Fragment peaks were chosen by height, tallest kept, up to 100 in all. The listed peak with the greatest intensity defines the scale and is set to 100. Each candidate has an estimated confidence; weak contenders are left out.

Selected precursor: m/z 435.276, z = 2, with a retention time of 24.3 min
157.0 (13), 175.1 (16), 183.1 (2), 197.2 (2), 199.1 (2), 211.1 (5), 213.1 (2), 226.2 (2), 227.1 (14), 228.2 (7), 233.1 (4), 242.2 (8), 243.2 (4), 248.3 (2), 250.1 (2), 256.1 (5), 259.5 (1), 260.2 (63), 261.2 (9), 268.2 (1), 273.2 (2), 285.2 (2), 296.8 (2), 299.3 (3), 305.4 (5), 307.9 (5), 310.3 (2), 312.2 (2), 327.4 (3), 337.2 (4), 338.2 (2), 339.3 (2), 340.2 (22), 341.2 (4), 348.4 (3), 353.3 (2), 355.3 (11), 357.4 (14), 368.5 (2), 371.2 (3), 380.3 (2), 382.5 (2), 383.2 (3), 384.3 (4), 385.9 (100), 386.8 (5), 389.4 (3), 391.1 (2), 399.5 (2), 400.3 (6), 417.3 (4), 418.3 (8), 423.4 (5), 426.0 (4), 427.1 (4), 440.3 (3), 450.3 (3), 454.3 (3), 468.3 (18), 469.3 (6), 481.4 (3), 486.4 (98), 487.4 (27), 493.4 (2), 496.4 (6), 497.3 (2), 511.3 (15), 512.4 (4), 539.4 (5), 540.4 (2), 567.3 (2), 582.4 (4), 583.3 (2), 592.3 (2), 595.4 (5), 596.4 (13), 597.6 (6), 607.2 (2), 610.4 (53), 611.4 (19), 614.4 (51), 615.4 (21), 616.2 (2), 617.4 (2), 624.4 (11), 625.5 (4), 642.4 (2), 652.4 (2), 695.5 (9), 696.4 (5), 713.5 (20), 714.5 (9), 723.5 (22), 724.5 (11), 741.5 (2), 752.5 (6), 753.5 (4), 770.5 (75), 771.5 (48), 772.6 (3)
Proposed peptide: VGVKPEIK, very high
Theoretical neutral mass: 868.5382 Da
Explained intensity: 70%
Backbone bonds with an ion: 7 of 7
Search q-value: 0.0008
Observed mass: 868.537 Da
Fragment annotation: y7++ 385.9 | y4 486.4 | y7 770.5 | y2 260.2 | b6 610.4 | y5 614.4 | y7 13C 771.5 | y4 13C 487.4 | b7 723.5 | y5 13C 615.4 | y6 713.5 | b6 13C 611.4 | y4-H2O 468.3 | y6++ 357.4 | b2 157.0 | y5-H2O 596.4 | b7 13C 724.5 | y6-H2O or a7 695.5 | y6 13C 714.5 | y2-H2O 242.2 | y7-H2O 752.5 | y5-H2O 13C 597.6 | b3 256.1 | b4 384.3 | y3 389.4 | b5 481.4 | b6-H2O 592.3

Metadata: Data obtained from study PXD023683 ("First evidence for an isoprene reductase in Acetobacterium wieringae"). Sample details: organism: enrichment culture (Acetobacterium wieringae and Comamonas sp.); material: cells; medium: H2/bicarbonate minimal medium; treatment: isoprene; time: 10 days. Proteins were cut into peptides with trypsin. Peptides were fragmented with HCD and the spectra were recorded on Orbitrap Fusion Lumos. MS2 resolution: low (0.5 m/z tolerance).